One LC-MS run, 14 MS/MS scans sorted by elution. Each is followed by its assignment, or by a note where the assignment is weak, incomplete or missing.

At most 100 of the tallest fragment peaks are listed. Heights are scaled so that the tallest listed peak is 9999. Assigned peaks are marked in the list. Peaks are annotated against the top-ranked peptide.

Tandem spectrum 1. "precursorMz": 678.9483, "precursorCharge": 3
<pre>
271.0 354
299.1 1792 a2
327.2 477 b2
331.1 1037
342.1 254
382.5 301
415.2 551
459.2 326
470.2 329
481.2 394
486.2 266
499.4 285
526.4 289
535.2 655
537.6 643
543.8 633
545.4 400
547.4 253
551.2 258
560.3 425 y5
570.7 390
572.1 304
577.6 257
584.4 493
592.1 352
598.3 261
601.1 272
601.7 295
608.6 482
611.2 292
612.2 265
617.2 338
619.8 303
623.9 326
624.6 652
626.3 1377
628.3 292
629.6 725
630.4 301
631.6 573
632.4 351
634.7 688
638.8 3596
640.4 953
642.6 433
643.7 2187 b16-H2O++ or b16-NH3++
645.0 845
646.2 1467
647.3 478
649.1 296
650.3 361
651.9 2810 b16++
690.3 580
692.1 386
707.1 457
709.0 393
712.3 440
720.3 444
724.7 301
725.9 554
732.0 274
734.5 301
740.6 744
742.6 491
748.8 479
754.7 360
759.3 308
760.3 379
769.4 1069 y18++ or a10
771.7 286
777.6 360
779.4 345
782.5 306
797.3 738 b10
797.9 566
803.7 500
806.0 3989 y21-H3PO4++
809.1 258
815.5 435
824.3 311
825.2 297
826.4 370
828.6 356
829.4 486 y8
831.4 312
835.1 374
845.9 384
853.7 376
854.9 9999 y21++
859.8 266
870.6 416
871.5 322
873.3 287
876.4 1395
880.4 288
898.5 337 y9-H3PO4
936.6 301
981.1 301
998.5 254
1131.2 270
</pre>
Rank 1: YYGGGGGGGAAGGGS[Phospho]PGDKAEGR (0.90)
Species: Mus musculus

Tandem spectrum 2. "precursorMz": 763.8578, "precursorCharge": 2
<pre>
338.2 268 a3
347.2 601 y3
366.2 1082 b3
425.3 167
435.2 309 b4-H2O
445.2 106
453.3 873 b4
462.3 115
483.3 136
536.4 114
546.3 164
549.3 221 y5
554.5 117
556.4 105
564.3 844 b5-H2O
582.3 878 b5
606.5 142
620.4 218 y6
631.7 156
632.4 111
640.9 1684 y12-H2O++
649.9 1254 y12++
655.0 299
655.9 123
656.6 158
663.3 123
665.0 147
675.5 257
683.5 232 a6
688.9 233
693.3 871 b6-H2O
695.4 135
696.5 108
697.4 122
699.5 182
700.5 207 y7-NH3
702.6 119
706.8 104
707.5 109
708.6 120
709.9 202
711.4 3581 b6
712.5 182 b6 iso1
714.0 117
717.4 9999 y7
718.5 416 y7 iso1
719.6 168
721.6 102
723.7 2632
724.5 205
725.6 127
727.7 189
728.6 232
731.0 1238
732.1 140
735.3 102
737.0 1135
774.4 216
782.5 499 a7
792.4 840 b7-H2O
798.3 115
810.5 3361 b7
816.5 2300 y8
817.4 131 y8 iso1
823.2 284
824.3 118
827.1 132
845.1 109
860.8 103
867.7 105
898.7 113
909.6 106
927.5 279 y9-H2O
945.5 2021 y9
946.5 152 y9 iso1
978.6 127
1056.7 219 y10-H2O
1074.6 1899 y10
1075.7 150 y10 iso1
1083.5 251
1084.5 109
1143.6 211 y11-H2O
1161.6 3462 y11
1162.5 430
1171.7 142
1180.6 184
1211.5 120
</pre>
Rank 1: [Formyl]-SLHSEEVPASDTAR (0.85)

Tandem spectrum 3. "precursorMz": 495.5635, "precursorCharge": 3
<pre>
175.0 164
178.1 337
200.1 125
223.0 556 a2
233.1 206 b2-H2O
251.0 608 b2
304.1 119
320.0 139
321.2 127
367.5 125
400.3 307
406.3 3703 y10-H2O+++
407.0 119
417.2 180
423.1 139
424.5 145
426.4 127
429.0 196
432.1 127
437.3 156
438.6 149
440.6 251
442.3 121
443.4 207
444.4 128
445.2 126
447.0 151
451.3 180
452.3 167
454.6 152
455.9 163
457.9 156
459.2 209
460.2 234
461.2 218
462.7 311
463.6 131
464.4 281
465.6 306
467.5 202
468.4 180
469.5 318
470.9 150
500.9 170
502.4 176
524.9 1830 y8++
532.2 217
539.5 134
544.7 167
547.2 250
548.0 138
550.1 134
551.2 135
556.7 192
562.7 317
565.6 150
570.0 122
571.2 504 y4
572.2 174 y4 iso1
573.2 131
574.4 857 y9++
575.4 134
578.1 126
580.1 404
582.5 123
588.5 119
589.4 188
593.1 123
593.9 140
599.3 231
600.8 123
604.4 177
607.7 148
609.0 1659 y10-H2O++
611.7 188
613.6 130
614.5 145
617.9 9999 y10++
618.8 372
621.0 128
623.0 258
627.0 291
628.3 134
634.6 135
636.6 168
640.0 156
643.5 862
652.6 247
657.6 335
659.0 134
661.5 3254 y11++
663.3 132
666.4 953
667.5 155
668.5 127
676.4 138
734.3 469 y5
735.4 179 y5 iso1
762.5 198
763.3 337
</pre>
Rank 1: YSSVSNIYSDH[Carbamidomethyl]R (0.45); YSSVSNIYSD[Carbamidomethyl]HR (0.25)
The site of the modification is ambiguous.

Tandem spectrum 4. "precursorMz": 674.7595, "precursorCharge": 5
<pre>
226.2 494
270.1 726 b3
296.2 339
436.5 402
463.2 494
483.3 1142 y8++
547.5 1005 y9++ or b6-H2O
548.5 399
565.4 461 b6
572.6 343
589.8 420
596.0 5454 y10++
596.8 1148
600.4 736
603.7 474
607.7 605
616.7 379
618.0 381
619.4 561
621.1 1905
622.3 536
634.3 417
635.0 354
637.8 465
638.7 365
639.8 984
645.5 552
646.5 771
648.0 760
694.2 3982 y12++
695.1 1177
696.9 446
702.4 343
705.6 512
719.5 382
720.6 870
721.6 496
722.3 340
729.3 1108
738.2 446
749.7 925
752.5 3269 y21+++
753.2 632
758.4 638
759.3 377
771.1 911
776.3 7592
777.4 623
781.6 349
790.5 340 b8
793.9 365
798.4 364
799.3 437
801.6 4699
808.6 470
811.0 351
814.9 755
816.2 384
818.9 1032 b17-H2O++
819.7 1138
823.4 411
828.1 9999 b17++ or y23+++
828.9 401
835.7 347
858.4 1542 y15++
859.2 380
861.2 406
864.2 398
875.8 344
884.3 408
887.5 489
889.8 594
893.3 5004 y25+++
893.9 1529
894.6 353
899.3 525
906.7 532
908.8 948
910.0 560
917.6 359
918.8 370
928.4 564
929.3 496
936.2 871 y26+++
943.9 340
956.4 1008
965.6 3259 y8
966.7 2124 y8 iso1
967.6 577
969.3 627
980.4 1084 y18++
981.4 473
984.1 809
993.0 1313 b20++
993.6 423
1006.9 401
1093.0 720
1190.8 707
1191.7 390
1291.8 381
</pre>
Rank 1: PATPVVKPVPEAPKGGEAEEPVPKPYSQDLSR (0.99)
Species: Mus musculus

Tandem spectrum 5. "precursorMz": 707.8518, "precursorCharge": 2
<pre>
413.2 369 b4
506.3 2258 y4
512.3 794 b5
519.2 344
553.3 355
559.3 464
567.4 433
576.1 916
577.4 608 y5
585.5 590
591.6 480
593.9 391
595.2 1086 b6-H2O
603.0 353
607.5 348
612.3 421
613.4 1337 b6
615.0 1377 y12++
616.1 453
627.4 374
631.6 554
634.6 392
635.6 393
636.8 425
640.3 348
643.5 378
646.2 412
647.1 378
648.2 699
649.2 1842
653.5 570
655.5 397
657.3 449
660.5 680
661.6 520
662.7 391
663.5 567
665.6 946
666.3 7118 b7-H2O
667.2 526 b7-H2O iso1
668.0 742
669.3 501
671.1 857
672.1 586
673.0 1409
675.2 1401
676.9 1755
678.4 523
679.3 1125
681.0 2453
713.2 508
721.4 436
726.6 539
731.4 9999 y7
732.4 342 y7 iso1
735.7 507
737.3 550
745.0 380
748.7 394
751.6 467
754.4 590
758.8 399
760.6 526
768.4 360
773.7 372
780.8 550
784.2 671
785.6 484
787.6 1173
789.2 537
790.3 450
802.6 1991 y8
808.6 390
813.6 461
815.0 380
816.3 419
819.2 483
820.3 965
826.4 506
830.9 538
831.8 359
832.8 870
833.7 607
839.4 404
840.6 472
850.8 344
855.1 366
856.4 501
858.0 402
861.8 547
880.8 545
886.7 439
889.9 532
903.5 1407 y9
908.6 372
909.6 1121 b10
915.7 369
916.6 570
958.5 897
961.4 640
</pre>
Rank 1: [Formyl]-SAPEVTAPGAPAYR (0.85)

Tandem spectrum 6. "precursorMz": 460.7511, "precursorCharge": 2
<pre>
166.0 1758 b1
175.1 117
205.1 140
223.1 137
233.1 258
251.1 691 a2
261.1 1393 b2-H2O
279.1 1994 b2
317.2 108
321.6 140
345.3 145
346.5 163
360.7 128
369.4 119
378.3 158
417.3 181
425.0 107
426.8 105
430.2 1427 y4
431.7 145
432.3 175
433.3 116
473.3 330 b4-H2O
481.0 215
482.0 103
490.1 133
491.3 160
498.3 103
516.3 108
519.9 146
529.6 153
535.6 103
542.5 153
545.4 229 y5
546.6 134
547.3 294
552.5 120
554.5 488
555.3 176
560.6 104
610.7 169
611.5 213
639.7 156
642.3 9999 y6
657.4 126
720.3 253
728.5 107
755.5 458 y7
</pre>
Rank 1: [Formyl]-HLPDLAAR (0.90)

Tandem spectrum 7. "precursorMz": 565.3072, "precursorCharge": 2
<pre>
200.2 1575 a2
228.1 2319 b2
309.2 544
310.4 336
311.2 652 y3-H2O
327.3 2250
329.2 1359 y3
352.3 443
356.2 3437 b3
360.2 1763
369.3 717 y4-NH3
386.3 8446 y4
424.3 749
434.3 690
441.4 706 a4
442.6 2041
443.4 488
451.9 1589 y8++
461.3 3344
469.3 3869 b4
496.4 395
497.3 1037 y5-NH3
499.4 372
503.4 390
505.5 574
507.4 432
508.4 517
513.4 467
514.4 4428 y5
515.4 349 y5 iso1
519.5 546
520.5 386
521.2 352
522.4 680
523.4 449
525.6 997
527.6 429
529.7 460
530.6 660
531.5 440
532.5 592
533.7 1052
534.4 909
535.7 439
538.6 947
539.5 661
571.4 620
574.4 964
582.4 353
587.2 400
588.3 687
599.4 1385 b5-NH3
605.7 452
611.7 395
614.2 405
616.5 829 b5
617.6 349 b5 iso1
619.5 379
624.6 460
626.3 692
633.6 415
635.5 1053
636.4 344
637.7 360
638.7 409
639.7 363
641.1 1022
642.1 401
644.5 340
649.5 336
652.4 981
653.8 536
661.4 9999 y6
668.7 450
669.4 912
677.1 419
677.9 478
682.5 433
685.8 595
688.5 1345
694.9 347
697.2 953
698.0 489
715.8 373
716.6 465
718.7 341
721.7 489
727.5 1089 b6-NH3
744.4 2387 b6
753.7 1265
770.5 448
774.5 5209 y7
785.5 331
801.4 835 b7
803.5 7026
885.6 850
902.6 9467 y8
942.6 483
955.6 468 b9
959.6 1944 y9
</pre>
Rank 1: [Carbamidomethyl]-LGQLFQGPGR (0.35); [Carbamidomethyl]-IGQLFQGPGR (0.35)
Mass alone cannot separate the I and L versions.

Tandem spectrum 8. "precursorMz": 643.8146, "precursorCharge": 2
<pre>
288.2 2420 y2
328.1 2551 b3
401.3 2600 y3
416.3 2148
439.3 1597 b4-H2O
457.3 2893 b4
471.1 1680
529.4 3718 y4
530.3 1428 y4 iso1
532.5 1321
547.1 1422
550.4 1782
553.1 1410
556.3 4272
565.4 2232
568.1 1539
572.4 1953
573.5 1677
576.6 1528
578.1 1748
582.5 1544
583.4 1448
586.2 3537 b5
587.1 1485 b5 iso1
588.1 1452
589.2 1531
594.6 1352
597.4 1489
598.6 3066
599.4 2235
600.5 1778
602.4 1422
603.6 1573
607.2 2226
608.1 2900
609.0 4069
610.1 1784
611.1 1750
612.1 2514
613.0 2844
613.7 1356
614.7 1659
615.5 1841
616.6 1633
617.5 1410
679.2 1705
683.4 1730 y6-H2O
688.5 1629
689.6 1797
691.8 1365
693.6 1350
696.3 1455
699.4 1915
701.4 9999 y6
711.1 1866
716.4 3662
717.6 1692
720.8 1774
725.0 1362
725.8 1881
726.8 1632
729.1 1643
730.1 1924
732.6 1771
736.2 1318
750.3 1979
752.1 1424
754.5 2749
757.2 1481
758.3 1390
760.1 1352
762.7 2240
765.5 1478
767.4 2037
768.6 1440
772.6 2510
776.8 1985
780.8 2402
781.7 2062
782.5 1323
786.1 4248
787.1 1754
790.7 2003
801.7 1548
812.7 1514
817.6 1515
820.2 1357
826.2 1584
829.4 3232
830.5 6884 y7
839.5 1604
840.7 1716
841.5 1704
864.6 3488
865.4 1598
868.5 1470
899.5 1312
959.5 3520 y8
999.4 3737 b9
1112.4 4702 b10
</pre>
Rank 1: [Formyl]-EGLEEGDQILR (0.90)

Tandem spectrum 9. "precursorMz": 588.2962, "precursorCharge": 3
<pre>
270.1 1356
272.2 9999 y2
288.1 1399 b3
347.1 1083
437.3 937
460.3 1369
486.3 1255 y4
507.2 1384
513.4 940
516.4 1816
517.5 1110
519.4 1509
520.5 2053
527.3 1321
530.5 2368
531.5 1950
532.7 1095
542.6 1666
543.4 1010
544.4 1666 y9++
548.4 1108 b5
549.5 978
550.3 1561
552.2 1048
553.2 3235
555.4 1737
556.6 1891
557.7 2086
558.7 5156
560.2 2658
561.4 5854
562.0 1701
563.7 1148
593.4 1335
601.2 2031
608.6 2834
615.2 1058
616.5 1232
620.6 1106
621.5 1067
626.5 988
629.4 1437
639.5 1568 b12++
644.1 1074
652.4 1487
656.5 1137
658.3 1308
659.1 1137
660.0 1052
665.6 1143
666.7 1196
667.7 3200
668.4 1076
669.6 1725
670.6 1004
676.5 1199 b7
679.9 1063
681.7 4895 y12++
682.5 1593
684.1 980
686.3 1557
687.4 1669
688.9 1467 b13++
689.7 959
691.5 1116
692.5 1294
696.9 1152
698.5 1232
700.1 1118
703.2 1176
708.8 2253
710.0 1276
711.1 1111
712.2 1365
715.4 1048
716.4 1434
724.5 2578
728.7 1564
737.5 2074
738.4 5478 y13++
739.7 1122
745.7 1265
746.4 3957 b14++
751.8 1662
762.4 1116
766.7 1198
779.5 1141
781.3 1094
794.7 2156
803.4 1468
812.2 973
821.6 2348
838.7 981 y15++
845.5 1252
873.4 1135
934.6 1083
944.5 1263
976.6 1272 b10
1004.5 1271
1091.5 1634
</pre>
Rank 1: SSIIFAGGDKWS[Formyl]VDPR (0.85)

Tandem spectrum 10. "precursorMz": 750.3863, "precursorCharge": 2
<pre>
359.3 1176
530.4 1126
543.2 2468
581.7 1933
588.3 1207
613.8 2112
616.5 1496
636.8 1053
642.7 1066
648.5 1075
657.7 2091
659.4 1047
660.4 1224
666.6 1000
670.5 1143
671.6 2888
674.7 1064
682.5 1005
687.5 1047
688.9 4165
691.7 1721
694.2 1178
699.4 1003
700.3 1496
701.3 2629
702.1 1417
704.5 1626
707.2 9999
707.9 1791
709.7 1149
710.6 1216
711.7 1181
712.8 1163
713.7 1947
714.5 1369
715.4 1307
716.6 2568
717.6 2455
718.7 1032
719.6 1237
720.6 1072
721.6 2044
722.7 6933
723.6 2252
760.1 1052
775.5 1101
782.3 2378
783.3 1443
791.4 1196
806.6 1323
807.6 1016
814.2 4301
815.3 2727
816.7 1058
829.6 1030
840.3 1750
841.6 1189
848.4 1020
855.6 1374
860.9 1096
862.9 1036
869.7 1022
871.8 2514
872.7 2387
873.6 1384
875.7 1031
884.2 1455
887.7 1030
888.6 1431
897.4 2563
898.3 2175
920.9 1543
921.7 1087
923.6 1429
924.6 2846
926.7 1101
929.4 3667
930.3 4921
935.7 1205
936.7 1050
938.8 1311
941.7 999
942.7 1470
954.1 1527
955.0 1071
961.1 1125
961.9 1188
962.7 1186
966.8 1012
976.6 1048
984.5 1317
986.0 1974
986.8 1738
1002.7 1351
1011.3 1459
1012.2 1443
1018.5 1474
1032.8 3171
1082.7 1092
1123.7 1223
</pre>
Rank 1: not identified

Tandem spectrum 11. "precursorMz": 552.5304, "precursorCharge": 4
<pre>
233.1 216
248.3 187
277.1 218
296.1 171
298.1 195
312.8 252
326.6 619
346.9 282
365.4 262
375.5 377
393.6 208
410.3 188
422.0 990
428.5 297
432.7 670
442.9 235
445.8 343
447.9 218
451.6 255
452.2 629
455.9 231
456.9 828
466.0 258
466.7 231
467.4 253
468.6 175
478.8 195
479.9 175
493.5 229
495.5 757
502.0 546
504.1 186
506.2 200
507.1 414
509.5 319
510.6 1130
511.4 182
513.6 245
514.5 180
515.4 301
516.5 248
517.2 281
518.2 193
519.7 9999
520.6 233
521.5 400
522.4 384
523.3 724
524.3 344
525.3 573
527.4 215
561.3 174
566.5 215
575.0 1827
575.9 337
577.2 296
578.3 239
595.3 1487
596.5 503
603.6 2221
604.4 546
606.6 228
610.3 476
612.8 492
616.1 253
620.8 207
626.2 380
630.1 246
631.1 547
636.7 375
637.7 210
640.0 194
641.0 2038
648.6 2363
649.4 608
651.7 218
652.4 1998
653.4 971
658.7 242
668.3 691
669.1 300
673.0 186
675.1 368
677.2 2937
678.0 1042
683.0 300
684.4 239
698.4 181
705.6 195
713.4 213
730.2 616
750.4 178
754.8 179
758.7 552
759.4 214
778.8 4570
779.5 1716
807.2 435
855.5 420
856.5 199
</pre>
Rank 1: unidentified

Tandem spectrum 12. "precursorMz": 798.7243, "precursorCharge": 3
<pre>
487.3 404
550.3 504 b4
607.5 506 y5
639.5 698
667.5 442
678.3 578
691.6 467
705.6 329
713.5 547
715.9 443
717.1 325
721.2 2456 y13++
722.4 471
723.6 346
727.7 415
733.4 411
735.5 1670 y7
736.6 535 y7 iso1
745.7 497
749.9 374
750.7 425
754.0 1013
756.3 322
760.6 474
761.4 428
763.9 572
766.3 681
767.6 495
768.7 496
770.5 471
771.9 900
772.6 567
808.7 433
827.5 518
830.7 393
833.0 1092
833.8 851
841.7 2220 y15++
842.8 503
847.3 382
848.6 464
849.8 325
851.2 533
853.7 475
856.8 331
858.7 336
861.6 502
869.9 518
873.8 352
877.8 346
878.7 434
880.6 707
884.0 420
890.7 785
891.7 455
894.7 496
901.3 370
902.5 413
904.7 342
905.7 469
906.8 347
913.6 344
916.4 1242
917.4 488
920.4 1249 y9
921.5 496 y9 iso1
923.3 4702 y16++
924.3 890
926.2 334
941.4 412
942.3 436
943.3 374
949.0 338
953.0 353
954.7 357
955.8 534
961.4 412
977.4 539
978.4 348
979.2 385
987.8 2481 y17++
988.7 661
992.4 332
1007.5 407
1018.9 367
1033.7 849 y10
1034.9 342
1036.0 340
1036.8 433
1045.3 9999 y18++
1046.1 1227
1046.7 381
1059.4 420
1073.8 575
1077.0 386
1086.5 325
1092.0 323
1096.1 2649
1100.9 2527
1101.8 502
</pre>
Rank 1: [Carbamidomethyl]-FTDEYQLYEDIGKGAFSVVR (0.60); FTD[Carbamidomethyl]EYQLYEDIGKGAFSVVR (0.05)
The site of the modification is ambiguous.

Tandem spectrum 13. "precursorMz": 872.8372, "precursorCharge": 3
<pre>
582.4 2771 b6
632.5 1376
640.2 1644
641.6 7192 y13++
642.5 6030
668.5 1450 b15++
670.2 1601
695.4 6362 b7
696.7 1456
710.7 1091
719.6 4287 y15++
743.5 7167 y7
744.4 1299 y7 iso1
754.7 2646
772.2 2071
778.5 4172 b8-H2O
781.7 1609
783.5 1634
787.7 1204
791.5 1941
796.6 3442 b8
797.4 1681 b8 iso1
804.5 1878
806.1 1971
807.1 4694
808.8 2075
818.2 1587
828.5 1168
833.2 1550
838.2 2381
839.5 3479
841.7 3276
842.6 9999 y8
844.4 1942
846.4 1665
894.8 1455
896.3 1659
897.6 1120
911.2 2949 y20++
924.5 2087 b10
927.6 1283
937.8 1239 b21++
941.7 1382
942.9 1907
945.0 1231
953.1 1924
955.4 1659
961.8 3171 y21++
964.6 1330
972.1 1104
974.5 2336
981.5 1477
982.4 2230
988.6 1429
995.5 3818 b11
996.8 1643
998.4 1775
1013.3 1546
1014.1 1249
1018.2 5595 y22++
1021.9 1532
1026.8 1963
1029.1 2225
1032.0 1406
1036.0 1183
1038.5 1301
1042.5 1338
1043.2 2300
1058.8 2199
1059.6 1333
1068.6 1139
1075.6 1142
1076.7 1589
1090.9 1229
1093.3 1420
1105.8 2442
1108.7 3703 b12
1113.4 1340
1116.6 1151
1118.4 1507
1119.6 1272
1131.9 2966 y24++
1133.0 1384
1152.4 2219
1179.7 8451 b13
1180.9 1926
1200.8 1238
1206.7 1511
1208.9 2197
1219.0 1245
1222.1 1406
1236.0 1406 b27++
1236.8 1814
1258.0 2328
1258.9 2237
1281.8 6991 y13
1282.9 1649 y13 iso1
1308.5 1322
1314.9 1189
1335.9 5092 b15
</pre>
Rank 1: [Formyl]-VGGINLLTAGALAGVPAASLVTPADVIK (0.85)
Species: Mus musculus

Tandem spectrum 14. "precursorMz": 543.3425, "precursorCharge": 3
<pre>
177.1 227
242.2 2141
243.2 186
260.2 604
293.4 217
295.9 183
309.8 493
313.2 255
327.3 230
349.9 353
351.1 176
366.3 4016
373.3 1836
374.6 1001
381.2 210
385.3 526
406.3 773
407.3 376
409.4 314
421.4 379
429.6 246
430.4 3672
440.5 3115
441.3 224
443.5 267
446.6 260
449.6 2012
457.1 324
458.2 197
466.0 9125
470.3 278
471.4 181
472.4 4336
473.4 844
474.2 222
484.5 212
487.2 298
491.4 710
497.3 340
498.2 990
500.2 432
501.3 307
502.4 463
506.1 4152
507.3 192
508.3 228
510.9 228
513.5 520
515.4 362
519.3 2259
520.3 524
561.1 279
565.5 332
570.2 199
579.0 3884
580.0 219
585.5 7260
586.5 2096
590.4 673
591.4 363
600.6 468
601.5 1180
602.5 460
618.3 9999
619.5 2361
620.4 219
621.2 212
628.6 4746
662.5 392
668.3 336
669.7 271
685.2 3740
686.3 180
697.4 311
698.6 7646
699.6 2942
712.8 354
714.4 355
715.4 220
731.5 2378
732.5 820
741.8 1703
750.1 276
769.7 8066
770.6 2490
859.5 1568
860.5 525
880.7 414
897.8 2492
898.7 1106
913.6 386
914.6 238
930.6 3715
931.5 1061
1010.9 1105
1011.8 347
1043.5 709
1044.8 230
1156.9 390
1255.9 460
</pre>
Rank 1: no reliable match

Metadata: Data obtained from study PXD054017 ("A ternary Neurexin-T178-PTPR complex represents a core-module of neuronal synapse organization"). Organisms in this study: Mus musculus and Rattus norvegicus. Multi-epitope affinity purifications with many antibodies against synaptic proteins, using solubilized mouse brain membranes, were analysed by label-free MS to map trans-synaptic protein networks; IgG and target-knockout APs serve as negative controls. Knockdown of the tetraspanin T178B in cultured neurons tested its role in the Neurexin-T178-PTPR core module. Sample conditions: material: brain membrane fraction; treatment: affinity purification with anti-RTN4R; method: Orbitrap Elite, CID top10. Proteins were proteolysed with trypsin. MS2 resolution: low (0.5 m/z tolerance).